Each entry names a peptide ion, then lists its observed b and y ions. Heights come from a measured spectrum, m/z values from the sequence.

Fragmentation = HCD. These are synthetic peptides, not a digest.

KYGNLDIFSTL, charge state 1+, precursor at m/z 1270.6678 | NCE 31
292.166:16 b_2
576.314:30 b_5
691.341:100 b_6
804.425:54 b_7
951.493:48 b_8
1038.526:19 b_9
1139.573:16 b_10

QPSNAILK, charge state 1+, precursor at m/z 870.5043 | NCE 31
147.113:14 y_1
373.281:19 y_3
444.318:18 y_4
498.231:22 b_5
558.361:15 y_5
611.315:94 b_6
645.393:100 y_6
724.399:89 b_7
742.446:23 y_7

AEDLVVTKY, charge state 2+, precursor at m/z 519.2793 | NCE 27
182.081:43 y_1
201.087:63 b_2
305.184:2 y_5^2
310.176:31 y_2
316.114:71 b_3
411.224:38 y_3
428.742:1 b_8^2
429.198:30 b_4
483.761:2 y_8^2
510.292:67 y_4
528.266:20 b_5
609.361:60 y_5
627.335:9 b_6
722.445:21 y_6
728.383:6 b_7
837.472:100 y_7
856.477:6 b_8
966.514:10 y_8

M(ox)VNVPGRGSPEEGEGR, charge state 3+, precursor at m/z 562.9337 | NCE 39
175.119:12 y_1
181.095:2 y_3^2
232.140:30 y_2
247.111:19 b_2
361.154:13 b_3
387.175:2 y_7^2
418.204:20 y_4
460.222:4 b_4
547.247:17 y_5
565.763:6 y_11^2
614.289:100 y_12^2
614.297:100 b_6
663.823:23 y_13^2
720.845:74 y_14^2
770.379:17 y_15^2
773.342:17 y_7
860.374:6 y_8
917.396:14 y_9

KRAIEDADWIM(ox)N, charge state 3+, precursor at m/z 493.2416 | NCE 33
133.061:100 y_1
235.166:1 b_4^2
280.096:55 y_2
285.203:2 b_2
299.687:3 b_5^2
356.240:2 b_3
357.201:9 b_6^2
392.719:5 b_7^2
393.180:1 y_3
450.233:39 b_8^2
469.325:5 b_4
543.272:49 b_9^2
598.367:7 b_5
599.814:15 b_10^2
673.332:1 b_11^2
713.394:8 b_6
784.431:4 b_7
899.458:26 b_8
1085.537:13 b_9
1198.621:1 b_10

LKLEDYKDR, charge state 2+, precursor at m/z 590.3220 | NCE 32
175.119:18 y_1
242.186:24 b_2
290.146:3 y_2
348.669:1 y_5^2
355.270:10 b_3
413.190:1 y_6^2
418.241:3 y_3
469.733:14 y_7^2
484.313:2 b_4
533.780:41 y_8^2
581.304:26 y_4
599.340:4 b_5
696.331:20 y_5
825.374:41 y_6
938.458:100 y_7
1005.525:2 b_8
1066.553:2 y_8

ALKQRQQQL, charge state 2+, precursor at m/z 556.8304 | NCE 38
132.102:45 y_1
185.128:39 b_2
464.770:37 y_7^2
672.379:41 y_5
800.437:100 y_6
928.532:73 y_7

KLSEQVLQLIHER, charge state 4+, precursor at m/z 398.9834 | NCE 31
175.119:42 y_1
221.114:24 y_3^2
242.186:16 b_2
277.656:8 y_4^2
293.663:2 b_5^2
303.515:2 y_7^3
304.162:26 y_2
329.218:12 b_3
334.198:11 y_5^2
398.227:15 y_6^2
441.220:76 y_3
454.769:43 y_7^2
458.261:24 b_4
504.303:7 y_8^2
554.305:84 y_4
586.320:28 b_5
667.389:100 y_5
685.388:12 b_6
795.447:33 y_6

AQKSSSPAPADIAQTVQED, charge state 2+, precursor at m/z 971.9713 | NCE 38
134.045:100 y_1
200.103:79 b_2
263.087:9 y_2
328.198:20 b_3
391.146:31 y_3
415.230:32 b_4
502.262:11 b_5
520.754:21 b_11^2
577.296:7 b_12^2
589.294:37 b_6
612.815:5 b_13^2
686.347:15 b_7
757.384:50 b_8
854.437:6 b_9
925.474:14 b_10
1040.501:56 b_11
1153.585:19 b_12
1224.622:15 b_13
1352.680:5 b_14